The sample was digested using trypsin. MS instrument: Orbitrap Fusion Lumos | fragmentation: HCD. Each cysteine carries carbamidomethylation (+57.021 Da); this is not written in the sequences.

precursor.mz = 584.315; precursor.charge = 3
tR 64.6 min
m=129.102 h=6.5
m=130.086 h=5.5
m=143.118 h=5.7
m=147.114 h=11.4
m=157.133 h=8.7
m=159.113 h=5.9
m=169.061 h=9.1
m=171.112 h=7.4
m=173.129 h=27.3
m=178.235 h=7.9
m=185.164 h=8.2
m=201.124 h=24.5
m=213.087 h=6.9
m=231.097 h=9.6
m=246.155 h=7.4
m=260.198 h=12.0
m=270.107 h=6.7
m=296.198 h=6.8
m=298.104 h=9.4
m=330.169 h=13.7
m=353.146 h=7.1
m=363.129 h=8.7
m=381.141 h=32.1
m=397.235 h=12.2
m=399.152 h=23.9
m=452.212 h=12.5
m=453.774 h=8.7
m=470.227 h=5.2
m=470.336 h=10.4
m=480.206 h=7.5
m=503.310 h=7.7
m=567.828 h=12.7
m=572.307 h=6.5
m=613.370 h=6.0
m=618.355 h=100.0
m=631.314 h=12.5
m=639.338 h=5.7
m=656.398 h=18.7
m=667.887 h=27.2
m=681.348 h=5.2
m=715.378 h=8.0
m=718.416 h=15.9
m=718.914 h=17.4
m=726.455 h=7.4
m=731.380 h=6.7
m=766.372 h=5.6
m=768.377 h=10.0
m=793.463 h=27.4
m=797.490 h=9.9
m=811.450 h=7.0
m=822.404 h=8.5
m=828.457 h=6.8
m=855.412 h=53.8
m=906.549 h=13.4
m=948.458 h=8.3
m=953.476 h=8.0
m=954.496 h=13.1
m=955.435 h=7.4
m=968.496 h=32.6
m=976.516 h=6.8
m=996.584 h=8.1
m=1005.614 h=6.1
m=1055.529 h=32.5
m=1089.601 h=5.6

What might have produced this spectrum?
1. EGETVTEVIHGEPIIK 99%

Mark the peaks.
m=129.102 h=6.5 y1-18
m=130.086 h=5.5 y1-17
m=143.118 h=5.7 unassigned
m=147.114 h=11.4 y1
m=157.133 h=8.7 unassigned
m=159.113 h=5.9 unassigned
m=169.061 h=9.1 b2-18
m=171.112 h=7.4 unassigned
m=173.129 h=27.3 unassigned
m=178.235 h=7.9 unassigned
m=185.164 h=8.2 unassigned
m=201.124 h=24.5 unassigned
m=213.087 h=6.9 unassigned
m=231.097 h=9.6 unassigned
m=246.155 h=7.4 unassigned
m=260.198 h=12.0 y2
m=270.107 h=6.7 unassigned
m=296.198 h=6.8 unassigned
m=298.104 h=9.4 b3-18
m=330.169 h=13.7 int(ETV)
m=353.146 h=7.1 unassigned
m=363.129 h=8.7 unassigned
m=381.141 h=32.1 unassigned
m=397.235 h=12.2 y7^2
m=399.152 h=23.9 b4-18
m=452.212 h=12.5 unassigned
m=453.774 h=8.7 y8^2
m=470.227 h=5.2 unassigned
m=470.336 h=10.4 y4
m=480.206 h=7.5 unassigned
m=503.310 h=7.7 y9^2
m=567.828 h=12.7 y10^2
m=572.307 h=6.5 unassigned
m=613.370 h=6.0 unassigned
m=618.355 h=100.0 y11^2
m=631.314 h=12.5 unassigned
m=639.338 h=5.7 unassigned
m=656.398 h=18.7 y6
m=667.887 h=27.2 y12^2
m=681.348 h=5.2 unassigned
m=715.378 h=8.0 unassigned
m=718.416 h=15.9 y13^2
m=718.914 h=17.4 y13^2 M+1
m=726.455 h=7.4 unassigned
m=731.380 h=6.7 unassigned
m=766.372 h=5.6 unassigned
m=768.377 h=10.0 unassigned
m=793.463 h=27.4 y7
m=797.490 h=9.9 unassigned
m=811.450 h=7.0 y15^2
m=822.404 h=8.5 unassigned
m=828.457 h=6.8 unassigned
m=855.412 h=53.8 unassigned
m=906.549 h=13.4 y8
m=948.458 h=8.3 unassigned
m=953.476 h=8.0 unassigned
m=954.496 h=13.1 unassigned
m=955.435 h=7.4 unassigned
m=968.496 h=32.6 unassigned
m=976.516 h=6.8 unassigned
m=996.584 h=8.1 unassigned
m=1005.614 h=6.1 y9
m=1055.529 h=32.5 unassigned
m=1089.601 h=5.6 unassigned
Apparently also in the isolation window: AVAQALEVIPR, 2+, precursor 583.85. Ions: b2 171.112, y5 613.370, y6 726.455, y7 797.490, y9 996.584